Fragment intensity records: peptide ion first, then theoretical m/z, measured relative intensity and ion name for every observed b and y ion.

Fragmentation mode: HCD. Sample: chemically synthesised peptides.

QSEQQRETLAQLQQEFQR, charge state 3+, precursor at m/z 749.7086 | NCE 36
175.119|5532 [y1];
216.098|939 [b2];
303.178|2018 [y2];
345.140|834 [b3];
443.704|320 [b7(2+)];
450.246|5220 [y3];
473.199|337 [b4];
494.228|1370 [b8(2+)];
550.770|492 [b9(2+)];
579.289|4780 [y4];
586.289|1225 [b10(2+)];
650.318|333 [b11(2+)];
707.347|8687 [y5];
757.359|556 [b6];
823.934|662 [y13(2+)];
835.406|10000 [y6];
886.401|501 [b7];
887.963|338 [y14(2+)];
899.440|263 [b15(2+)];
948.490|8638 [y7];
951.993|986 [y15(2+)];
972.974|235 [b16(2+)];
987.449|1207 [b8];
1016.514|2106 [y16(2+)];
1060.030|1880 [y17(2+)];
1076.548|3398 [y8];
1100.533|936 [b9];
1147.585|2903 [y9];
1171.570|2896 [b10];
1260.670|694 [y10];
1299.629|746 [b11]

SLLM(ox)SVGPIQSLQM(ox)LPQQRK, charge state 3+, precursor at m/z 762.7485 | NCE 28
147.113|427 [y1];
201.123|3337 [b2];
303.214|182 [y2];
314.207|2112 [b3];
461.243|1124 [b4];
548.275|233 [b5];
622.843|199 [y10(2+)];
647.343|413 [b6];
656.384|2015 [y5];
686.872|489 [y11(2+)];
769.468|447 [y6];
791.940|2673 [y13(2+)];
820.451|10000 [y14(2+)];
869.985|2673 [y15(2+)];
913.501|8145 [y16(2+)];
914.502|2529 [b9];
916.503|629 [y7];
987.019|4299 [y17(2+)];
1043.561|1066 [y18(2+)];
1044.562|1307 [y8];
1244.678|236 [y10];
1372.737|166 [y11]

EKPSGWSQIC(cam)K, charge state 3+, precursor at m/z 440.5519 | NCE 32
147.113|6030 [y1];
258.145|1117 [b2];
307.143|10000 [y2];
420.228|5581 [y3];
499.251|297 [b5];
548.286|2561 [y4];
635.318|6592 [y5];
965.451|358 [y8]

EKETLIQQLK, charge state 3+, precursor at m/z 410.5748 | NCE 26
147.113|2086 [y1];
258.145|466 [b2];
260.197|1628 [y2];
315.203|1766 [y5(2+)];
387.187|398 [b3];
388.255|1423 [y3];
488.235|1165 [b4];
516.314|10000 [y4];
601.319|4155 [b5];
629.398|6548 [y5]

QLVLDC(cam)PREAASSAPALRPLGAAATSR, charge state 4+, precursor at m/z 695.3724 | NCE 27
175.119|400 [y1];
242.150|2603 [b2];
341.218|1420 [b3];
427.586|2301 [y13(3+)];
434.236|127 [y4];
451.265|203 [y14(3+)];
454.302|119 [b4];
556.830|145 [y11(2+)];
569.329|170 [b5];
592.349|397 [y12(2+)];
640.875|8242 [y13(2+)];
676.394|1055 [y14(2+)];
678.358|393 [b19(3+)];
684.043|2803 [y21(3+)];
719.910|1392 [y15(2+)];
737.387|5166 [y22(3+)];
763.426|1202 [y16(2+)];
775.729|7949 [y23(3+)];
798.944|698 [y17(2+)];
813.424|9404 [y24(3+)];
826.413|221 [b7];
843.468|363 [y9];
846.447|10000 [y25(3+)];
884.141|814 [y26(3+)];
898.984|283 [y19(2+)]

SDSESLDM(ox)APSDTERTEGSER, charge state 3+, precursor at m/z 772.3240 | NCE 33
175.119|1467 [y1];
203.066|2338 [b2];
290.098|1744 [b3];
417.707|247 [y7(2+)];
419.141|685 [b4];
448.215|1147 [y4];
482.228|188 [y8(2+)];
506.173|471 [b5];
532.752|3201 [y9(2+)];
590.265|776 [y10(2+)];
633.781|655 [y11(2+)];
678.305|494 [y6];
682.308|10000 [y12(2+)];
717.826|5898 [y13(2+)];
791.344|5098 [y14(2+)];
848.858|6147 [y15(2+)];
905.400|4023 [y16(2+)];
934.379|2654 [b17(2+)];
948.916|5063 [y17(2+)];
1013.437|1060 [y18(2+)];
1056.953|848 [y19(2+)];
1064.497|386 [y9]